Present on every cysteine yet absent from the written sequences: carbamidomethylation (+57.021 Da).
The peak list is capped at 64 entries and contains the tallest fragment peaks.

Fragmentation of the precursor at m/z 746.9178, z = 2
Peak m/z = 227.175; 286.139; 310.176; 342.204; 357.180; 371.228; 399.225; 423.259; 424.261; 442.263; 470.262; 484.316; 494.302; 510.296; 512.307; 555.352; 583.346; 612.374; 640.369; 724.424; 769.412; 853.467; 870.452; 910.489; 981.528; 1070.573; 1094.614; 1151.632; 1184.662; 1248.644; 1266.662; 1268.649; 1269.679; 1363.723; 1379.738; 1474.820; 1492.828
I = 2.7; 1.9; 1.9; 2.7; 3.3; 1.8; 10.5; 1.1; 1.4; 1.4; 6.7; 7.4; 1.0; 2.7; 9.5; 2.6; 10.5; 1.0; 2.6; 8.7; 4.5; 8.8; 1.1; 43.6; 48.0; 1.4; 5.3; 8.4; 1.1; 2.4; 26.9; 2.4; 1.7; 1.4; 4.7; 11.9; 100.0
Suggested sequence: IIDGLAGEK(hib)SIYK (prob. 90%)
Modified residues: hydroxyisobutyrylation on K9
Precursor mass error: +1.7 ppm
Cleavages seen: 11 of 12
Protein's organism: Mus musculus
Stretches of unproven order: Y12-K13
Annotation:
227.175 b2
286.139 int(IDG)
310.176 y2
342.204 b3
357.180 int(DGLA)
371.228 a4
399.225 b4
423.259 y3
484.316 a5
494.302 b5-18
510.296 y4
512.307 b5
555.352 a6
583.346 b6
612.374 a7
640.369 b7
724.424 y5
769.412 b8
853.467 y6
910.489 y7
981.528 y8
1070.573 b10
1094.614 y9
1151.632 y10
1248.644 y11-18
1266.662 y11
1379.738 y12
1492.828 parent

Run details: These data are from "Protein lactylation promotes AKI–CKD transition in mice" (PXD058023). Sample source (organism): Mus musculus. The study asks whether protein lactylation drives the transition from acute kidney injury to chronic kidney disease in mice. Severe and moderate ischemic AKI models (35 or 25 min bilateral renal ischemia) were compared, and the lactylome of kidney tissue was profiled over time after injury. The sample: material: kidney. The digestion used trypsin. MS/MS acquired on timsTOF Pro. Charge deconvolution was applied to those fragments whose charge was readable.